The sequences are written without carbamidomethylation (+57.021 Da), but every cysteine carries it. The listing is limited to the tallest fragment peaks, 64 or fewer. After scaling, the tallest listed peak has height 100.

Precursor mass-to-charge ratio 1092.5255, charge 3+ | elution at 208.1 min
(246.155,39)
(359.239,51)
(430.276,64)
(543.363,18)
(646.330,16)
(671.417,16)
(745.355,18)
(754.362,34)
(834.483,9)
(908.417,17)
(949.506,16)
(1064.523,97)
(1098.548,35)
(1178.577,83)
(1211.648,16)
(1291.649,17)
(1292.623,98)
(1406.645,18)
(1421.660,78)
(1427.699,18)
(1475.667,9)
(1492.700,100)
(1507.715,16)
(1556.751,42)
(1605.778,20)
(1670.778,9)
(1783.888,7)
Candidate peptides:
  RAFVSTMDGVNLDTYLAENNDDYQLALAR - 0.99
Formula: C141H219N39O49S
Calculated monoisotopic mass: 3274.5565 Da
Error: -0.5 ppm
Bonds covered: 15 of 28
Species: Pseudomonas putida
Measured neutral mass: 3274.555 Da
Stretches of unproven order: R1-D8, G9-V10, N11-L12, D13-T14, N19-D21, A28-R29
Explained peaks:
(246.155,39) (y2)
(359.239,51) (y3)
(430.276,64) (y4)
(543.363,18) (y5)
(646.330,16) (b12²⁺)
(671.417,16) (y6)
(745.355,18) (b14-H2O²⁺)
(754.362,34) (b14²⁺)
(834.483,9) (y7)
(908.417,17) (b8)
(949.506,16) (y8)
(1064.523,97) (b10)
(1098.548,35) (unknown)
(1178.577,83) (unknown)
(1211.648,16) (unknown)
(1291.649,17) (b12)
(1292.623,98) (y11)
(1406.645,18) (unknown)
(1421.660,78) (y12)
(1427.699,18) (unknown)
(1475.667,9) (y13-NH3)
(1492.700,100) (y13)
(1507.715,16) (b14)
(1556.751,42) (unknown)
(1605.778,20) (y14)
(1670.778,9) (b15)
(1783.888,7) (b16)

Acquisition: The origin of the sample is Pseudomonas putida KT2440. Sample conditions: strain: PaW85 (KT2440 isogenic); material: whole cells; genotype: rluA deletion; medium: M9 glucose + casamino acids; time: mid-log phase. The protease used was trypsin. Instrument: LTQ Orbitrap XL.